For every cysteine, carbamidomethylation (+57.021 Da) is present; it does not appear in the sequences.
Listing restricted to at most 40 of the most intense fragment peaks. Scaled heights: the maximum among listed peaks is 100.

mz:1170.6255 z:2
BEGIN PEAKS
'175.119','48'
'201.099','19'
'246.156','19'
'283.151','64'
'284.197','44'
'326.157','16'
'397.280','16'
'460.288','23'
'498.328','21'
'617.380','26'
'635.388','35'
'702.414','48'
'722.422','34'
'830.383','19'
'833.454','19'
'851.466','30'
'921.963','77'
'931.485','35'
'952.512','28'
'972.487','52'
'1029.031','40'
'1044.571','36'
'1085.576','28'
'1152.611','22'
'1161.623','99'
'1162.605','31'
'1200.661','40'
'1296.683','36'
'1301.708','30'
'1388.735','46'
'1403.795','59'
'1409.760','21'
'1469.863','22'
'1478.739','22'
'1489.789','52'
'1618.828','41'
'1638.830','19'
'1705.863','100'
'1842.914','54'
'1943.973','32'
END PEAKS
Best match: AVILTHSETSTGVINDLETIAR
Est. probability: 99%
Competing matches: nothing close
Calculated mass: 2339.2333 Da
Precursor mass error: +1.4 ppm
Share of listed intensity explained: 82%
Bonds covered: 16 of 21
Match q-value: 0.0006
Peak identities:
y1 175.12
y2 246.16
b3 284.20
b4 397.28
y4 460.29
b5 498.33
b6-H2O 617.38
b6 635.39
y6 702.41
b7 722.42
b8-H2O 833.45
b8 851.47
y17(2+) 921.96
y8 931.49
b9 952.51
y18(2+) 972.49
y19(2+) 1029.03
y9 1044.57
y20(2+) 1085.58
parent-H2O(2+) 1161.62
y11 1200.66
b13 1296.68
y12 1301.71
y13 1388.74
b14 1409.76
y14 1489.79
y15 1618.83
b16 1638.83
y16 1705.86
y17 1842.91
y18 1943.97

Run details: Conditions of this sample: organism: Synechococcus; treatment: cyanophage infection. Protease for the digest: trypsin. MS/MS on Q Exactive, fragmentation by HCD.